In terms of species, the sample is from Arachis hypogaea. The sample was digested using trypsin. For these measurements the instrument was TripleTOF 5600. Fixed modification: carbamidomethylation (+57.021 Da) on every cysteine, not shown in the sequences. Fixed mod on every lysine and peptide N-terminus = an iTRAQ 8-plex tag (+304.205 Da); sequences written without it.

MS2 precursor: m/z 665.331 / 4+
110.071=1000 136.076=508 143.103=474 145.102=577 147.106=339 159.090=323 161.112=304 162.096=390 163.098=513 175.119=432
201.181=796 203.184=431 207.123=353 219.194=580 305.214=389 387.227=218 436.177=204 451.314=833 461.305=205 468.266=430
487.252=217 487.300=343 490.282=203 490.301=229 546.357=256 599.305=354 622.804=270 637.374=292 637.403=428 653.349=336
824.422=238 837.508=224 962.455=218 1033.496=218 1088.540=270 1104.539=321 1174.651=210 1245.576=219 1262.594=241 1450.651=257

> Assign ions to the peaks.
451.314: y1
637.403: y2
837.508: y4
490.282: b2
653.349: b3
962.455: b6
1033.496: b7
1104.539: b8
1262.594: b10
1450.651: b12
1245.576: b10-NH3
622.804: b10-H2O++
110.071: immonium H
136.076: immonium Y
159.090: immonium W

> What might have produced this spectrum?
NAYHGN[Deamidated]AAGTMGATAQSIWK
Confidence: 95%

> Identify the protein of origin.
alanine--glyoxylate transaminase (Ahy_B02g061478, A0A445AL94), residues 190 to 209.

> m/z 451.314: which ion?
The ion observed at m/z 451.314 is y1. It represents the last residue (K), charge 1+.